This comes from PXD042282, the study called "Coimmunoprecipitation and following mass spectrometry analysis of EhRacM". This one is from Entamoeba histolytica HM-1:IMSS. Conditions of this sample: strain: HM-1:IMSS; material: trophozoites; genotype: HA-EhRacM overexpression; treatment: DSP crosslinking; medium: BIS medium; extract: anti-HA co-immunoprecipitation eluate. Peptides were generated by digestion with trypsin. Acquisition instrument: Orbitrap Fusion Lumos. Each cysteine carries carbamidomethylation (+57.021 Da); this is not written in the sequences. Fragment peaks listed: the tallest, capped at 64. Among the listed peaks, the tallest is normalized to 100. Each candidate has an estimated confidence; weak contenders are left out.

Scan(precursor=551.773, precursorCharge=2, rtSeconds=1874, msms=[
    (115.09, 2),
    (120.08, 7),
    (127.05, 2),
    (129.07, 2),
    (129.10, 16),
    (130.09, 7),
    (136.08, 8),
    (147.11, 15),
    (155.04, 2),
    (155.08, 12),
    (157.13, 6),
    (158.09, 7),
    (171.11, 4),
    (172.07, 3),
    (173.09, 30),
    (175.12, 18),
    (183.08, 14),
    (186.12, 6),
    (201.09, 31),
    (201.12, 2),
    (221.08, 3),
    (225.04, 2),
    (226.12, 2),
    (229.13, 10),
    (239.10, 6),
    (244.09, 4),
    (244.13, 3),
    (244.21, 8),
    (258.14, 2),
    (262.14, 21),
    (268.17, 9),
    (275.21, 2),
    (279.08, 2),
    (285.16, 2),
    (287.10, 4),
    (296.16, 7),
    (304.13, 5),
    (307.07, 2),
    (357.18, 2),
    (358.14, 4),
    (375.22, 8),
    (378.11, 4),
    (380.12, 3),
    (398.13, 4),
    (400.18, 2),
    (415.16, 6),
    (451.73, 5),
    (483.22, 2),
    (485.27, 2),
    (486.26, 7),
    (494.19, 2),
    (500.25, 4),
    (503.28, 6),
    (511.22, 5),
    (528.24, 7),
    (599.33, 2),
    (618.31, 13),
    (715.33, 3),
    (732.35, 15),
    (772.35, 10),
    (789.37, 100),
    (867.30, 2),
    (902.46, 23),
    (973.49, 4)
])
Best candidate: EAIGNDQIDK, probability 99%
PTMs: none; Elemental formula: C45H75N13O19; Calculated mass: 1101.5302 Da; Intensity explained: 70%; Bonds covered: 9 of 9; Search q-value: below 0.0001; Source protein: NAD(+) diphosphatase (EHI_050760, C4LTU6); Residues: 9-18; Species: Entamoeba histolytica; Measured neutral mass: 1101.531 Da; Stretches of unproven order: none
Peak assignments: 147.11 [y1+]; 262.14 [y2+]; 375.22 [y3+]; 503.28 [y4+]; 618.31 [y5+]; 732.35 [y6+]; 789.37 [y7+]; 902.46 [y8+]; 451.73 [y8++]; 973.49 [y9+]; 201.09 [b2+]; 129.10 [y1-H2O+]; 130.09 [y1-NH3+]; 244.13 [y2-H2O+]; 485.27 [y4-H2O+]; 486.26 [y4-NH3+]; 715.33 [y6-NH3+]; 772.35 [y7-NH3+]; 183.08 [b2-H2O+]; 296.16 [b3-H2O+]; 173.09 [a2+]; 171.11 [internal-IG]; 172.07 [internal-GN]; 244.09 [internal-DQ]; 285.16 [internal-IGN]; 287.10 [internal-GND]; 357.18 [internal-DQI]; 358.14 [internal-NDQ]; 400.18 [internal-IGND]; 415.16 [internal-GNDQ]